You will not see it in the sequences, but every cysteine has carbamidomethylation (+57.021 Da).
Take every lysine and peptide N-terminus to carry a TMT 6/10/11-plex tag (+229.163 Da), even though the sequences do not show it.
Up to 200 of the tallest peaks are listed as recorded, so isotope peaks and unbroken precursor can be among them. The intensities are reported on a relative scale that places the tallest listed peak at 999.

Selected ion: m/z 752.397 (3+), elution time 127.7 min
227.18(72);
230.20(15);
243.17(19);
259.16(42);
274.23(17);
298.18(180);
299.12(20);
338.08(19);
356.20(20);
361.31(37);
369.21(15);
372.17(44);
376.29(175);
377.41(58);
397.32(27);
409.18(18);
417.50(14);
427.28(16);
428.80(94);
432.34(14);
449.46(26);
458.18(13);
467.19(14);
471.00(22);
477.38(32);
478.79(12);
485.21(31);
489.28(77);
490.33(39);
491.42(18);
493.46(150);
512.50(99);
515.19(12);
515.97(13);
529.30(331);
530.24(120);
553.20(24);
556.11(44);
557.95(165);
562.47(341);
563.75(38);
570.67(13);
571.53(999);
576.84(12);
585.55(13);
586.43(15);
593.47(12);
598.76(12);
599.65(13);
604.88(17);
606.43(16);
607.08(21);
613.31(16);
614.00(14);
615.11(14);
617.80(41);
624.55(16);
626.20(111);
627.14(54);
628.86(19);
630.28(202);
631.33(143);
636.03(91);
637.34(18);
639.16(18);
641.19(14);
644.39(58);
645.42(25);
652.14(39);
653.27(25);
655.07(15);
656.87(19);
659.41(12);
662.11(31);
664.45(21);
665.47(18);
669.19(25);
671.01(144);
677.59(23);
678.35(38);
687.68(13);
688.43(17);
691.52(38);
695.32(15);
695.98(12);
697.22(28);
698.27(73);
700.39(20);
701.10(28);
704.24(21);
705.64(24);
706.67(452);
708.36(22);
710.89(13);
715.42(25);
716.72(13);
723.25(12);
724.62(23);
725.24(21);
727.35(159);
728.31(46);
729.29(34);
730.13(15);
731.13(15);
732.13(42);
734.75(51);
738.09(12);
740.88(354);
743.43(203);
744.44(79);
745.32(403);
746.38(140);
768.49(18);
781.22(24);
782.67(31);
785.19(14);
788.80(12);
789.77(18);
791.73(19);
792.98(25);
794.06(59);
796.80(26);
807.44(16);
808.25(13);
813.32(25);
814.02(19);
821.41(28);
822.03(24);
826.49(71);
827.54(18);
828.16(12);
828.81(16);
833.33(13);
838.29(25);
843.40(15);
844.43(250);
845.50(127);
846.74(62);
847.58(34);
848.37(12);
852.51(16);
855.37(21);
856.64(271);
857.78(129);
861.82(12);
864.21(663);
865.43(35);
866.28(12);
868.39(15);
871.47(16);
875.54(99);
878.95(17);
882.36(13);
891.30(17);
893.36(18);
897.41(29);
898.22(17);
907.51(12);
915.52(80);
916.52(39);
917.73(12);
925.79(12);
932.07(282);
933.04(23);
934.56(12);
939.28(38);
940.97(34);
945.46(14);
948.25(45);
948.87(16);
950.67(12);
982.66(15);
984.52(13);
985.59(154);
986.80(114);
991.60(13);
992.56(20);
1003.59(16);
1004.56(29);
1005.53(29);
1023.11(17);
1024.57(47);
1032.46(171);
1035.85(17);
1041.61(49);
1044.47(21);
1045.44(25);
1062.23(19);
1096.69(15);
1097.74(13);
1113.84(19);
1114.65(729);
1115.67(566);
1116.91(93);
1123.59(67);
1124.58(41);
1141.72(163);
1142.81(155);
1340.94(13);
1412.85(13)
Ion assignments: 571.53 (y11 2+), 1114.65 (b7), 864.21 (b13 2+), 1115.67 (b7 13C), 706.67 (b10 2+), 745.32 (y7), 562.47 (y11-H2O 2+), 529.30 (y5), 856.64 (b5), 844.43 (y8), 743.43 (b4), 630.28 (y6), 557.95 (b7 2+), 1141.72 (y11), 727.35 (y7-H2O), 985.59 (b6), 493.46 (b6 2+), 671.01 (b9 2+), 746.38 (y7 13C), 857.78 (b5 13C), 845.50 (y8 13C), 530.24 (y5 13C), 428.80 (b5 2+), 636.03 (y12 2+), 915.52 (y9), 744.44 (b4 13C), 826.49 (y8-H2O), 644.39 (b3), 728.31 (y7-H2O 13C), 916.52 (y9 13C), 361.31 (y3), 645.42 (b3 13C), 1044.47 (y10), 700.39 (y13 2+), 827.54 (y8-H2O 13C)
Ranking:
  WVEVIEEPEAVDTPASVR (0.99)
Mods: only the fixed ones
Backbone bonds with an ion: 12 of 17
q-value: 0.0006
Protein match: Uncharacterized protein (PAPYR_4331, A0ABQ8US89)
Location: 322-339
Precursor neutral mass: 2254.169 Da
Order taken from the database: W1-E3, P14-A15, S16-R18

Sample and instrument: Derived from Paratrimastix pyriformis. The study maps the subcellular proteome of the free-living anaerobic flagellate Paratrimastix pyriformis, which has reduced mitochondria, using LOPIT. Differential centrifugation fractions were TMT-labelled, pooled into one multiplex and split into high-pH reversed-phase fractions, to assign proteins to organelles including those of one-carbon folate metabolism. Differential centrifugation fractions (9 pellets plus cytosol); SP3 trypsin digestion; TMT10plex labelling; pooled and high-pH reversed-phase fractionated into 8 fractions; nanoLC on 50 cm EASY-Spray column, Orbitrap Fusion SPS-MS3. Conditions of this sample: material: cells; tmt channels: differential centrifugation subcellular fractions (LOPIT). The proteins had been digested by trypsin. Instrument and fragmentation method: Orbitrap Fusion, CID. Fragment tolerance: 0.5 m/z.